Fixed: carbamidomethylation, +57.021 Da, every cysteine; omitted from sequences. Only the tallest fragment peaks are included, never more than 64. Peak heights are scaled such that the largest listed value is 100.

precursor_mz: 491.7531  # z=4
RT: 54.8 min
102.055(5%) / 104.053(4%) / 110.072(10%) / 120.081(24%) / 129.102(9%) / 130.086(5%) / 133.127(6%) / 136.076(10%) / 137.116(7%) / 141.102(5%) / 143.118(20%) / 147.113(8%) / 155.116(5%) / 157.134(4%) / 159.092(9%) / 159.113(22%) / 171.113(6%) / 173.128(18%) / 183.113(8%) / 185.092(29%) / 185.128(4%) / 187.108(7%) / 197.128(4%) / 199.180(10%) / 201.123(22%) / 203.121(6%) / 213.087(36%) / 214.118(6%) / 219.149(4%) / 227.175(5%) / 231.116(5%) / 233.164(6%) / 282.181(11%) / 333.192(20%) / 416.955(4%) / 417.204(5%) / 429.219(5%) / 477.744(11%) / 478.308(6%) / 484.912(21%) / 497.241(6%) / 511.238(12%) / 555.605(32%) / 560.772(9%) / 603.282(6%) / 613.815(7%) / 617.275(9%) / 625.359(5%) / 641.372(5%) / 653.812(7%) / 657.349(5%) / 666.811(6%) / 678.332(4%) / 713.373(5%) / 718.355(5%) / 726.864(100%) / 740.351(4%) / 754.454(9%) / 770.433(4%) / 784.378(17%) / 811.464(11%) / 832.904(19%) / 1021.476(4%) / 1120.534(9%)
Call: LSVPDPEERLDSGHVWK - 99%
Modified residues: none; Monoisotopic mass: 1962.9799 Da; Explained intensity: 62%; Backbone bonds with an ion: 9 of 16; Protein: FYVE, RhoGEF and PH domain-containing protein 3 (FGD3, Q5JSP0); Location: 657-673; Protein's organism: Homo sapiens; Residues the ladder does not order: L1-S2, E8-D11, S12-V15
Fragment assignments:
102.055(5%) Imm-E / 104.053(4%) n/a / 110.072(10%) Imm-H / 120.081(24%) n/a / 129.102(9%) y1-H2O / 130.086(5%) y1-NH3 / 133.127(6%) n/a / 136.076(10%) n/a / 137.116(7%) n/a / 141.102(5%) n/a / 143.118(20%) n/a / 147.113(8%) y1 / 155.116(5%) n/a / 157.134(4%) n/a / 159.092(9%) Imm-W / 159.113(22%) int. SV-CO / 171.113(6%) n/a / 173.128(18%) a2 / 183.113(8%) b2-H2O / 185.092(29%) int. PD-CO / 185.128(4%) n/a / 187.108(7%) int. SV / 197.128(4%) int. VP / 199.180(10%) n/a / 201.123(22%) b2 / 203.121(6%) n/a / 213.087(36%) int. PD / 214.118(6%) n/a / 219.149(4%) n/a / 227.175(5%) n/a / 231.116(5%) n/a / 233.164(6%) n/a / 282.181(11%) b3-H2O / 333.192(20%) y2 / 416.955(4%) y14 4+ / 417.204(5%) y14 4+ isotope / 429.219(5%) n/a / 477.744(11%) n/a / 478.308(6%) n/a / 484.912(21%) y12 3+ / 497.241(6%) n/a / 511.238(12%) n/a / 555.605(32%) y14 3+ / 560.772(9%) n/a / 603.282(6%) n/a / 613.815(7%) y10 2+ / 617.275(9%) n/a / 625.359(5%) n/a / 641.372(5%) n/a / 653.812(7%) n/a / 657.349(5%) n/a / 666.811(6%) n/a / 678.332(4%) y11 2+ / 713.373(5%) y6 / 718.355(5%) y12-NH3 2+ / 726.864(100%) y12 2+ / 740.351(4%) n/a / 754.454(9%) n/a / 770.433(4%) n/a / 784.378(17%) y13 2+ / 811.464(11%) n/a / 832.904(19%) y14 2+ / 1021.476(4%) n/a / 1120.534(9%) n/a

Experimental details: The sample under study is from Homo sapiens. Protease for the digest: trypsin. Spectra were acquired by HCD fragmentation.